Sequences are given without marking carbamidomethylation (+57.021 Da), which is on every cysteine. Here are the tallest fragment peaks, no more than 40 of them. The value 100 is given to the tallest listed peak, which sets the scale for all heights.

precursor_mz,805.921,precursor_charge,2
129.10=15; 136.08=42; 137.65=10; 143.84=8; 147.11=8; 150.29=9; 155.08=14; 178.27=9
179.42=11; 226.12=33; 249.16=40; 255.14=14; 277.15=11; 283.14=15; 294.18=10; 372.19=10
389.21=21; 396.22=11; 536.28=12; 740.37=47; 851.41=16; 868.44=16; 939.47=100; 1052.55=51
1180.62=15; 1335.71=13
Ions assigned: {"147.11": "y1 +K", "389.21": "y3 +NQ", "536.28": "y4 +F", "740.37": "y6 +GF", "868.44": "y7 +Q", "939.47": "y8 +A", "1052.55": "y9 +L", "1180.62": "y11 +GA", "277.15": "b2 +LY", "129.10": "y1-H2O", "372.19": "y3-NH3", "851.41": "y7-NH3", "249.16": "a2", "155.08": "internal-GP", "226.12": "internal-PGA", "283.14": "internal-GPGA", "136.08": "imm. Y"}
First choice: LYGPGALAQGFFNQK
Match confidence: 99%
Explained intensity: 83%; Bond coverage: 9 of 14; Residues whose order the peaks leave open: L1-Y2, G3-P4, G5-A6, G10-F11, N13-Q14

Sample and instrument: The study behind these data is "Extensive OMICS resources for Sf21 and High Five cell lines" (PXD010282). Species in the dataset: Spodoptera frugiperda and Trichoplusia ni. The sample: strain: High Five; material: cells; extract: tryptic peptides, high pH reversed-phase prefractionated; method: MaxQuant Andromeda peak list, HCD FTMS. Cleaved with trypsin. Fragment peaks have been charge-reduced to 1+ wherever their charge could be determined.